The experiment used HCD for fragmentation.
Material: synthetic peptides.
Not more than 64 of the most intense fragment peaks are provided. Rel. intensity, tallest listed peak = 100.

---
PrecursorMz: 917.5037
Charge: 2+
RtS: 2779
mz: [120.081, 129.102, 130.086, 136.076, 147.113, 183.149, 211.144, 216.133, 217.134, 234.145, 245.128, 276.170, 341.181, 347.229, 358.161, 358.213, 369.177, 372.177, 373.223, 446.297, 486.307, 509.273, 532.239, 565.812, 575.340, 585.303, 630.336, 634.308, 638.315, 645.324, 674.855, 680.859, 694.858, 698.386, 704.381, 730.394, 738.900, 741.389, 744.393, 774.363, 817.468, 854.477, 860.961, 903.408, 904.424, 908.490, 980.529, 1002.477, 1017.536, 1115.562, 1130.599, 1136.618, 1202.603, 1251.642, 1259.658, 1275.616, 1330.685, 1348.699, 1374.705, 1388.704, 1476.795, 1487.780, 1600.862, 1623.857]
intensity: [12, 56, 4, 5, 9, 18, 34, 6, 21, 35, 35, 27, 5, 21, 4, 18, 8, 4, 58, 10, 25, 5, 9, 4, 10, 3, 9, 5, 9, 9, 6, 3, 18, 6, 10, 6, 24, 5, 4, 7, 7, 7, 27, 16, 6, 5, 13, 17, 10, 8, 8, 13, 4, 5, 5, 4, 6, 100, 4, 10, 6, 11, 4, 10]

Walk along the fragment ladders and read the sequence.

For precursor m/z 917.5037 and charge 2+: neutral mass 1832.993 Da.

Take water plus a proton (19.018) as the start and read the y series from the C-terminus:
y1 147.113: +128.095 = K
y2 234.145: +87.032 = S
y3 347.229: +113.084 = L/I
y4 446.297: +99.068 = V
y5 575.340: +129.043 = E
y6 704.381: +129.041 = E
y7 817.468: +113.087 = L/I
y8 980.529: +163.061 = Y
y ion 1136.618: +156.089 = a gap, perhaps R, or G + V
y ion 1251.642: +115.024 = D
y ion 1348.699: +97.057 = P
y ion 1476.795: +128.096 = K
y ion 1623.857: +147.062 = F
Last y -> MH+ (whole peptide): 210.14 = a gap, perhaps L/I + P

b series read N-terminus first; origin at a proton (1.007):
b2 211.144: +210.137 = a gap, perhaps L/I + P
b3 358.213: +147.069 = F
b4 486.307: +128.094 = K
b6 698.386: +212.079 = a gap, perhaps D + P
b ion 854.477: +156.091 = a gap, perhaps R, or G + V
b ion 1017.536: +163.059 = Y
b ion 1259.658: +242.122 = a gap, perhaps E + L/I, or K + N
b ion 1388.704: +129.046 = E
b ion 1487.780: +99.076 = V
b ion 1600.862: +113.082 = L/I
Interval from the last b ion to the full peptide (MH+ less H2O): 215.13 = a gap, perhaps K + S

The steps fix (210.137 Da)FKPD(156.091 Da)YLEEVLSK, where a mass stands for residues that they leave open. L is written for L/I.

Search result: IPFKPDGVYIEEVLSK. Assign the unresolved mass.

- IP: calculated 210.137, observed 210.137
- GV: calculated 156.090, observed 156.091
Whole peptide: calculated 1832.992 Da, measured 1832.993.

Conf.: 99%
Fragment matches:
m/z 120.081: imm F
m/z 129.102: y(1)-H2O
m/z 130.086: y(1)-NH3
m/z 136.076: imm Y
m/z 147.113: y(1)
m/z 183.149: a(2)
m/z 211.144: b(2)
m/z 216.133: y(2)-H2O
m/z 217.134: internal PF-CO
m/z 234.145: y(2)
m/z 245.128: internal PF
m/z 276.170: internal FK
m/z 341.181: internal KPD
m/z 347.229: y(3)
m/z 358.161: internal EEV
m/z 358.213: b(3)
m/z 369.177: internal PDGV
m/z 372.177: internal IEE
m/z 373.223: internal PFK
m/z 446.297: y(4)
m/z 486.307: b(4)
m/z 509.273: b(9)++
m/z 532.239: internal PDGVY
m/z 565.812: b(10)++
m/z 575.340: y(5)
m/z 585.303: internal PFKPD
m/z 630.336: b(11)++
m/z 645.324: internal PDGVYI
m/z 674.855: y(12)++
m/z 694.858: b(12)++
m/z 698.386: b(6)
m/z 704.381: y(6)
m/z 730.394: y(13)-NH3++
m/z 738.900: y(13)++
m/z 744.393: b(13)++
m/z 817.468: y(7)
m/z 854.477: b(8)
m/z 860.961: y(15)++
m/z 908.490: precursor-H2O++
m/z 980.529: y(8)
m/z 1017.536: b(9)
m/z 1136.618: y(10)
m/z 1251.642: y(11)
m/z 1259.658: b(11)
m/z 1330.685: y(12)-H2O
m/z 1348.699: y(12)
m/z 1388.704: b(12)
m/z 1476.795: y(13)
m/z 1487.780: b(13)
m/z 1600.862: b(14)
m/z 1623.857: y(14)